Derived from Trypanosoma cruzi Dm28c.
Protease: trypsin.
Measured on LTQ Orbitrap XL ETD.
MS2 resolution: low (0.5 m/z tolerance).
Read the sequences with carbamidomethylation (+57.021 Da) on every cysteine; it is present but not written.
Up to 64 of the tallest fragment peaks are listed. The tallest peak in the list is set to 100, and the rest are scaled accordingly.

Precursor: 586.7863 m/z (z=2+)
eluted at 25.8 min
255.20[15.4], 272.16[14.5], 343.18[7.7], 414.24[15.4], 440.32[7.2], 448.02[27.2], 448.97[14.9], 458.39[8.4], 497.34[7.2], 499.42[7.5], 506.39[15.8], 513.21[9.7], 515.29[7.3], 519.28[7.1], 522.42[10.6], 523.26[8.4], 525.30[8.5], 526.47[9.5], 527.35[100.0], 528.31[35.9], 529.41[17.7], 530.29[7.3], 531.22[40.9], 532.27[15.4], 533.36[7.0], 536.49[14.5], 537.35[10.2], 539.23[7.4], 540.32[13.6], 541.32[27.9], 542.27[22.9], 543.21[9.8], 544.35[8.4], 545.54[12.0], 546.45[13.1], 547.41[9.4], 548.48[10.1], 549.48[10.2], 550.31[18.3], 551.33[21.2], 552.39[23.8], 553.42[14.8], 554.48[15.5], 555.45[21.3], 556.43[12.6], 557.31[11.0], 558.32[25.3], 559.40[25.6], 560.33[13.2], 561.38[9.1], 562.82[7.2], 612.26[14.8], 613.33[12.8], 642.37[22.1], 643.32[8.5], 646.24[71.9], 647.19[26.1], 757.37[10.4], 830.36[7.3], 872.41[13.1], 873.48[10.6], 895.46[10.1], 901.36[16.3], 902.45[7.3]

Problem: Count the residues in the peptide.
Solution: Peptide length = 11 residues.

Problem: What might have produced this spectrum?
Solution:
- SGRDDDIAAPR 0.99

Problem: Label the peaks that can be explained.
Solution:
ion	m/z
y2	272.16
y3	343.18
y4	414.24
y5	527.35
y6	642.37
y7	757.37
y8	872.41
b5	531.22
b6	646.24
b8	830.36
b9	901.36
b5-H2O	513.21
y5 isotope	528.31
b5 isotope	532.27
y6 isotope	643.32
b6 isotope	647.19
b9 isotope	902.45

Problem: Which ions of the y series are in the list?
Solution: y2, y3, y4, y5, y6, y7 and y8.

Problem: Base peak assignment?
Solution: The signal at m/z 527.35 is annotated y5: the last 5 residues (IAAPR), charge 1+.

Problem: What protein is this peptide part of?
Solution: Chromatin target of PRMT1 protein C-terminal domain-containing protein (C3747_113g95, A0A2V2WIQ6), residues 34 to 44 (shared; other genes: 2).